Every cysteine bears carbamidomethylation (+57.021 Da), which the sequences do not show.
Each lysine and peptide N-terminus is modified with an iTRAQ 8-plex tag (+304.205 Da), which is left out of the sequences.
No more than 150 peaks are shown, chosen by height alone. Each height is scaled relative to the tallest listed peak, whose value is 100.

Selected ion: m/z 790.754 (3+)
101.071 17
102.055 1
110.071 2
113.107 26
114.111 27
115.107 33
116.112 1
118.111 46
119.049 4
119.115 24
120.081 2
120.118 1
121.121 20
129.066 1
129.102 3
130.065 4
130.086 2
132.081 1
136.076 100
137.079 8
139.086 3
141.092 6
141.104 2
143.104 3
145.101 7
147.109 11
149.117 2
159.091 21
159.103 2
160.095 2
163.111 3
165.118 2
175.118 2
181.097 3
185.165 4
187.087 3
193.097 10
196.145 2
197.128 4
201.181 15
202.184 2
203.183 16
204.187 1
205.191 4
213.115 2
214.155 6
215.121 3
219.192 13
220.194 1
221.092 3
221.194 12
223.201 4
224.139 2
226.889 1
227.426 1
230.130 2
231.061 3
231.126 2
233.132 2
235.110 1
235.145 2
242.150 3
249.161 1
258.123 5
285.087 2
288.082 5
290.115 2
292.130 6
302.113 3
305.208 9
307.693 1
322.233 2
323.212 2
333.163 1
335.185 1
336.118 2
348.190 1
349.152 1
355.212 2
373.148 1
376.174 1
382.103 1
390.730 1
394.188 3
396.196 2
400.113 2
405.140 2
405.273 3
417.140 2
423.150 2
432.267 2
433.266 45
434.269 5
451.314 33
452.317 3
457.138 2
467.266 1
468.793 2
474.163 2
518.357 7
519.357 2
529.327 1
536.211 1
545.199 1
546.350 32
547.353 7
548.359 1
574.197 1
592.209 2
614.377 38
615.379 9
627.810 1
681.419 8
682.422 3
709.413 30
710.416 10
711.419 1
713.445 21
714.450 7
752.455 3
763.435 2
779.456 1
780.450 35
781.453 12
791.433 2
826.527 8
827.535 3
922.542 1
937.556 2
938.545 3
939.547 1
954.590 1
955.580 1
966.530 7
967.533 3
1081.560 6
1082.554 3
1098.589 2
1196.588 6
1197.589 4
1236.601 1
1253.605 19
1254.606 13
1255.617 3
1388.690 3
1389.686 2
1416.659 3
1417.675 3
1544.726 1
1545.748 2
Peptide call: QLYAWDDGYQIVYK (0.99)
Modifications: only the fixed ones
Ion assignments: 101.071 is immonium Q, 113.107 is reporter, 114.111 is reporter, 115.107 is reporter, 116.112 is reporter, 118.111 is reporter, 119.115 is reporter, 120.118 is reporter, 121.121 is reporter, 136.076 is immonium Y, 137.079 is immonium Y iso1, 159.091 is immonium W, 160.095 is immonium W iso1, 193.097 is internal GY-CO, 214.155 is internal QI-CO, 221.092 is internal GY, 231.061 is internal DD, 242.150 is internal QI, 258.123 is internal AW, 288.082 is internal DDG, 302.113 is internal WD, 305.208 is whole tag, 307.693 is y_2^2, 336.118 is internal DGY, 348.190 is internal LYA, 373.148 is internal AWD, 405.273 is a_1, 417.140 is internal WDD, 433.266 is b_1, 434.269 is b_1 iso1, 451.314 is y_1, 452.317 is y_1 iso1, 518.357 is a_2, 519.357 is a_2 iso1, 529.327 is b_2-NH3, 536.211 is internal YAWD, 546.350 is b_2, 547.353 is b_2 iso1, 548.359 is b_2 iso2, 614.377 is y_2, 615.379 is y_2 iso1, 681.419 is a_3, 682.422 is a_3 iso1, 709.413 is b_3, 710.416 is b_3 iso1, 711.419 is b_3 iso2, 713.445 is y_3, 714.450 is y_3 iso1, 752.455 is a_4, 763.435 is b_4-NH3, 780.450 is b_4, 781.453 is b_4 iso1, 826.527 is y_4, 827.535 is y_4 iso1, 937.556 is y_5-NH3, 954.590 is y_5, 966.530 is b_5, 967.533 is b_5 iso1, 1081.560 is b_6, 1196.588 is b_7, 1197.589 is b_7 iso1, 1253.605 is b_8, 1254.606 is b_8 iso1, 1255.617 is b_8 iso2, 1416.659 is b_9, 1544.726 is b_10

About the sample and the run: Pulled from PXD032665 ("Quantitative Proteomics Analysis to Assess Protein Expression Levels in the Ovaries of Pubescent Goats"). The sample comes from Capra hircus. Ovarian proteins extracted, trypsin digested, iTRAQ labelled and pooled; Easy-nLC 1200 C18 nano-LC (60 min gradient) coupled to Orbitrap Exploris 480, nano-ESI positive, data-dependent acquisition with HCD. Sample conditions: strain: Anhui white goat; material: ovary; itraq mix: prepubertal and pubertal ovaries. For digestion, trypsin was used.